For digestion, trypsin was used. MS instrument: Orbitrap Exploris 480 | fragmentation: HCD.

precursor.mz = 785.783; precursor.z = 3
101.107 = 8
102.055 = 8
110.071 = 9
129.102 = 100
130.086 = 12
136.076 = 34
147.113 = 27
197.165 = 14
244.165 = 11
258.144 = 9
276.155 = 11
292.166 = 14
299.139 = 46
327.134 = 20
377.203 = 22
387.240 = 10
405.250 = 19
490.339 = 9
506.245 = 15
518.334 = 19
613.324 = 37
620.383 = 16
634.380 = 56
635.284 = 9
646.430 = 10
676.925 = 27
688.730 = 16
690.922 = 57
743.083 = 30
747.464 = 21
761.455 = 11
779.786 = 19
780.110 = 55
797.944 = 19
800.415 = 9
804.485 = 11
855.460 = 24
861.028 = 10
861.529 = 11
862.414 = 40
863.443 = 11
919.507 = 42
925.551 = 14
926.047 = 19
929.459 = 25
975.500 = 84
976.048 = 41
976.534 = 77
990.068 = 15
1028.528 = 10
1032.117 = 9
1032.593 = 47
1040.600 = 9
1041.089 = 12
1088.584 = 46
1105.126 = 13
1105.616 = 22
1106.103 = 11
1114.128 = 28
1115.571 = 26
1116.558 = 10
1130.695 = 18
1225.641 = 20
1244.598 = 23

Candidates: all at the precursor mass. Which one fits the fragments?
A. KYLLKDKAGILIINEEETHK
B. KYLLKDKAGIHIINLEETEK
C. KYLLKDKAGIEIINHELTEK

B
Ion matches (b and y): 16 for A, 30 for B and 20 for C.

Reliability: 99%
What each peak is: 147.113 is y_1, 276.155 is y_2, 377.203 is y_3, 506.245 is y_4, 635.284 is y_5, 862.414 is y_7, 975.500 is y_8, 1088.584 is y_9, 1225.641 is y_10, 613.324 is y_10^2+, 797.944 is y_14^2+, 855.460 is y_15^2+, 919.507 is y_16^2+, 976.048 is y_17^2+, 1032.593 is y_18^2+, 688.730 is y_18^3+, 1114.128 is y_19^2+, 743.083 is y_19^3+, 292.166 is b_2, 405.250 is b_3, 518.334 is b_4, 646.430 is b_5, 761.455 is b_6, 1130.695 is b_10, 634.380 is b_11^2+, 690.922 is b_12^2+, 747.464 is b_13^2+, 804.485 is b_14^2+, 861.028 is b_15^2+, 925.551 is b_16^2+, 990.068 is b_17^2+, 1040.600 is b_18^2+, 129.102 is y_1-H2O, 130.086 is y_1-NH3, 258.144 is y_2-H2O, 1105.616 is y_19-NH3^2+, 387.240 is b_3-H2O, 101.107 is a_1, 490.339 is a_4, 780.110 is p-NH3^3+, 102.055 is Imm-E, 110.071 is Imm-H, 136.076 is Imm-Y, 861.529 is b_15^2+ 13C, 926.047 is b_16^2+ 13C
Likely co-fragmented peptide: YYESVEQEVEAPK/2 at m/z 785.87, with 244.165 is y_2, 327.134 is b_2, 800.415 is y_7, 929.459 is y_8, 1028.528 is y_9, 1244.598 is y_11